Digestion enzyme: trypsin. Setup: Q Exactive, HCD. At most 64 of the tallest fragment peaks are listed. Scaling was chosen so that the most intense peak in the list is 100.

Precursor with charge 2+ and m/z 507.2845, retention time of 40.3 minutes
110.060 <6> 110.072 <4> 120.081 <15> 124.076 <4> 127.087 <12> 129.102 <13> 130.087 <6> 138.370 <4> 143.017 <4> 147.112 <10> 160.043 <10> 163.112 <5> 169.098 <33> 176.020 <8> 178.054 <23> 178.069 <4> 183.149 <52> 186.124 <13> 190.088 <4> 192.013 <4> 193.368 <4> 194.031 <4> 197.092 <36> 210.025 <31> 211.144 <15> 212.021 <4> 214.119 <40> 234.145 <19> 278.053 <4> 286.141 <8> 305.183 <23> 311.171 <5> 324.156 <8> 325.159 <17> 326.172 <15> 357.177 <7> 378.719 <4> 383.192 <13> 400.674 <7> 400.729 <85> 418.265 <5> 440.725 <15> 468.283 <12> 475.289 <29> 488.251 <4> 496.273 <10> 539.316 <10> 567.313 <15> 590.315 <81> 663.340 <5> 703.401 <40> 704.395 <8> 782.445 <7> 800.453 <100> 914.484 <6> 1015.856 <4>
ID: VNPIDGLASK
Confidence in the match: 99%
Mods: none
Theoretical neutral mass: 1012.5553 Da
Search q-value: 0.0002
Order taken from the database: V1-N2
Ion assignments:
- y1-18, 129.10
- y1-17, 130.09
- y1, 147.11
- internal PI-28, 183.15
- a2, 186.12
- b2-17, 197.09
- internal PI, 211.14
- b2, 214.12
- y2, 234.15
- internal IDG, 286.14
- y3, 305.18
- b3, 311.17
- internal PID, 326.17
- internal DGLA, 357.18
- internal PIDG, 383.19
- y8^2, 400.73
- y4, 418.27
- y5, 475.29
- internal PIDGL, 496.27
- internal PIDGLA, 567.31
- y6, 590.32
- y7, 703.40
- y8-18, 782.45
- y8, 800.45